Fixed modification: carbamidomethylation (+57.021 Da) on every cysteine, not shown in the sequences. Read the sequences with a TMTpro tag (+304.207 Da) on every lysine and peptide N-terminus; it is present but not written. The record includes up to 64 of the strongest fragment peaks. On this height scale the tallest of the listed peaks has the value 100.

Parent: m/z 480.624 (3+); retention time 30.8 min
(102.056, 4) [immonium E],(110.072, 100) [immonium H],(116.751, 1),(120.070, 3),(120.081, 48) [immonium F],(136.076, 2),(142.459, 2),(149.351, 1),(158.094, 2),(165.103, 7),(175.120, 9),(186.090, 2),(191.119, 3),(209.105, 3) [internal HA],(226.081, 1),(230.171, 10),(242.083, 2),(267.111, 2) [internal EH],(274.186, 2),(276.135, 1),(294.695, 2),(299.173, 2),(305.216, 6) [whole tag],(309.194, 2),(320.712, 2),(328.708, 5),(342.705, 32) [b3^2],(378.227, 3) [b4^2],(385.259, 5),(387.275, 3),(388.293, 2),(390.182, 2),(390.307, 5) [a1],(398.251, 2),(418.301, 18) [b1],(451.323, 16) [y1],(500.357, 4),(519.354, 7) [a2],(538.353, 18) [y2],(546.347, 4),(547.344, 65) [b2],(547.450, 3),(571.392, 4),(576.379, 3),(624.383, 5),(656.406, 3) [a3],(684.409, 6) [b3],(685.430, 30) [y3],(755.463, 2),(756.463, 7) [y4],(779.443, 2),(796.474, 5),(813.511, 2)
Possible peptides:
#1 LEHAFSK 0.98
Elemental formula: C54[13C]14H108N12[15N]4O17; Matched intensity: 77%; Backbone bonds with an ion: 6 of 6; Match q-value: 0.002; Observed mass: 1438.850 Da

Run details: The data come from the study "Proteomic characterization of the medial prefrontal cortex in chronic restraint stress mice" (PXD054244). The biological material was derived from Mus musculus. Experimental condition: material: medial prefrontal cortex. The peptides result from digestion with trypsin. MS used: Orbitrap Fusion Lumos.